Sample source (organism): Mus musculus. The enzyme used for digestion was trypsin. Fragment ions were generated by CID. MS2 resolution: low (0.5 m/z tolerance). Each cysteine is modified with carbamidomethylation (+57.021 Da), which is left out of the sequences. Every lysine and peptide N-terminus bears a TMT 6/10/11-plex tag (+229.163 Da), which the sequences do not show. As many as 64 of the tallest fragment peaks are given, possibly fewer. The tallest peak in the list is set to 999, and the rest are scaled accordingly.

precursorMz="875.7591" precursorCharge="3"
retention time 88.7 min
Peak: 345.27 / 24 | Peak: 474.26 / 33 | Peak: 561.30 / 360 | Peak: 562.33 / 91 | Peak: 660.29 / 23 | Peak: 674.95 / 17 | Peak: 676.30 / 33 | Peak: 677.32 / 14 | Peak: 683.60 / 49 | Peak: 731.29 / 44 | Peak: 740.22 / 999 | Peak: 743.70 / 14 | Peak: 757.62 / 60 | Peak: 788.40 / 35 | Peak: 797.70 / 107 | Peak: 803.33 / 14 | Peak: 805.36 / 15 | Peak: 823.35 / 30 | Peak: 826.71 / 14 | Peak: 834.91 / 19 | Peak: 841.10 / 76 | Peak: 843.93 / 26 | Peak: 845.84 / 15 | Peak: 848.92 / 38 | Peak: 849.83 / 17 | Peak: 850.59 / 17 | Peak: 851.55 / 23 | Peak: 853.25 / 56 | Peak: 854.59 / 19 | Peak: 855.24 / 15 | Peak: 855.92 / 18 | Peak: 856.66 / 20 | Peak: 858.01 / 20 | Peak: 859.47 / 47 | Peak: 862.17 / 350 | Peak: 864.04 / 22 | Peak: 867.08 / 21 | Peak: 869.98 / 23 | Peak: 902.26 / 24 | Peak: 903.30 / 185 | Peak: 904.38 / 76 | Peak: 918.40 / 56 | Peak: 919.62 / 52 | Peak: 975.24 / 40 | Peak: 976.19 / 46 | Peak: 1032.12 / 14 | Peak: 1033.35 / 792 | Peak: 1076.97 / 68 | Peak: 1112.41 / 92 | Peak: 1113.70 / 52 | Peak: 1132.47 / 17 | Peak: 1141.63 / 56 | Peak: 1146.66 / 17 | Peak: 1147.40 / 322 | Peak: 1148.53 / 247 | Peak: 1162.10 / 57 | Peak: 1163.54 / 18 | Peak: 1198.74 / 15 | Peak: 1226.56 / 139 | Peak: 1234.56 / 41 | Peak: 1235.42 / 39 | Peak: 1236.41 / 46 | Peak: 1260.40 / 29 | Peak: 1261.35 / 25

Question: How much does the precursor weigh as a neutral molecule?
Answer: M = (m/z − 1.00728) × 3 = 2624.255 Da.

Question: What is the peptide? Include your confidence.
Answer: DEWQDEDLPRPLPEDTGVER (99%)

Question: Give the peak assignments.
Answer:
345.27	b1
474.26	b2
561.30	y5
562.33	y5 isotope
660.29	b3
676.30	y6
677.32	y6 isotope
740.22	y13++
797.70	y14++
862.17	y15++ or b12++
902.26	y8
903.30	b5
904.38	b5 isotope
1033.35	b15++
1112.41	y10
1147.40	b7
1148.53	b7 isotope
1226.56	b19++
1260.40	b8
1261.35	b8 isotope

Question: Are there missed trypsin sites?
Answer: No missed cleavages.

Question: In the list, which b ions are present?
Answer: b1, b2, b3, b5, b7, b8, b15 and b19.

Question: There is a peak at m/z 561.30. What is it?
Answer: That peak, m/z 561.30, is y5: the last 5 residues (TGVER), charge 1+.